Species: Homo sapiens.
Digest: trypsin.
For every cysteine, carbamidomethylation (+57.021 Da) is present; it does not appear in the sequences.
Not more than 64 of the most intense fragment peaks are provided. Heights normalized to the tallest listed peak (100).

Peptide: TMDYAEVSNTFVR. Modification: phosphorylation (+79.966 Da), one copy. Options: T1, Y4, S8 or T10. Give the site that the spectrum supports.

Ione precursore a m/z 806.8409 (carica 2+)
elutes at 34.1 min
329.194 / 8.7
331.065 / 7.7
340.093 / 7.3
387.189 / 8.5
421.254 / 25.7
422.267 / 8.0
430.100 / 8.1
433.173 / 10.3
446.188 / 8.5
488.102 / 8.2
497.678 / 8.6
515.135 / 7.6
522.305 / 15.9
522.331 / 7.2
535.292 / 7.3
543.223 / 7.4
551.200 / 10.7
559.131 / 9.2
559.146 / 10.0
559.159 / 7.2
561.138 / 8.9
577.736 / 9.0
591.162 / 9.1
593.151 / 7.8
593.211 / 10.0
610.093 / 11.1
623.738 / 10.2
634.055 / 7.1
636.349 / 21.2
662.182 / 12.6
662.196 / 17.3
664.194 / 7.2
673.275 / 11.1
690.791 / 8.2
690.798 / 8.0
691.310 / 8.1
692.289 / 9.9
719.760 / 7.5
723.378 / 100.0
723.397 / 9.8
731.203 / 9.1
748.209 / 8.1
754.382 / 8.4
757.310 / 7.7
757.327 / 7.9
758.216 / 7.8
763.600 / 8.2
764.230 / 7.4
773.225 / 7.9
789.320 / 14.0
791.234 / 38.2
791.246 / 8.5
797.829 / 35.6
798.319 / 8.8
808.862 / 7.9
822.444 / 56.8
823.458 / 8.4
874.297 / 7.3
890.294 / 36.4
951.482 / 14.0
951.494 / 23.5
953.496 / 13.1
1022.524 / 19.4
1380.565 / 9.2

It is on Y4, making the peptide TMDY[+79.9663]AEVSNTFVR. The assignment to Y4 agrees with y11^2 at 690.798 and y11 at 1380.565, while the assignment to T1 does not. Evidence: y6 at 723.378, b6 at 791.234 and y7 at 822.444. Fits Y4. Does not fit S8. Judged by y6 at 723.378, b6 at 791.234 and y7 at 822.444, the fit is to Y4 and not to T10.

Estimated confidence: very high
Fragment matches: 723.378 = y6 | 822.444 = y7 | 791.234 = b6 | 890.294 = b7 | 797.829 = parent-H2O^2 | 421.254 = y3 | 951.494 = y8 | 636.349 = y5 | 1022.524 = y9 | 522.305 = y4 | 662.182 = b5 | 559.146 = internal DY[+79.9663]AE | 1380.565 = y11 | 591.162 = b4 | 561.138 = internal MDY[+79.9663]A | 798.319 = parent-NH3^2 | 387.189 = internal AEVS | 430.100 = internal DY[+79.9663]A | 690.798 = y11^2 | 773.225 = b6-H2O